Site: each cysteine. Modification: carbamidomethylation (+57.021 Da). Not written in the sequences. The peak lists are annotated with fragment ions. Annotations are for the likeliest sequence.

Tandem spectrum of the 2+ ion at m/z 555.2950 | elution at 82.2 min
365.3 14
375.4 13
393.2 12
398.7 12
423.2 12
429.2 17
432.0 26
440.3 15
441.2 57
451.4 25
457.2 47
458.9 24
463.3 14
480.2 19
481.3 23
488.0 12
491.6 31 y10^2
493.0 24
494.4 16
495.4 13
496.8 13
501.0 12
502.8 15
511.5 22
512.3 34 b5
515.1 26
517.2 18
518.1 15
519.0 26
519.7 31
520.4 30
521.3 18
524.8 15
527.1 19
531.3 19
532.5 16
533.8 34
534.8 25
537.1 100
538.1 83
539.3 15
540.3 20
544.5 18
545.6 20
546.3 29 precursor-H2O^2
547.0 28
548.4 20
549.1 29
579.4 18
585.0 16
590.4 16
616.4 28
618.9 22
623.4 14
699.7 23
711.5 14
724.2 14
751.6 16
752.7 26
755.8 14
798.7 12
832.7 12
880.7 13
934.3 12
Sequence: QAGVRGLGHQS 0.65

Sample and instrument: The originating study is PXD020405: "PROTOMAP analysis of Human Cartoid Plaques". In terms of species, the sample is from Homo sapiens. The study compares the proteome of ruptured (ulcerated) regions of human carotid atherosclerotic plaques with stable plaque tissue from the same specimens, using the PROTOMAP approach. Sample details: material: carotid atherosclerotic plaque tissue; clinical group: carotid atherosclerosis; method: SDS-PAGE in-gel tryptic digest, label-free LC-MS/MS; fraction: gel band 8. enzyme=trypsin. Fragmented using CID. Fragment tolerance: 0.5 m/z.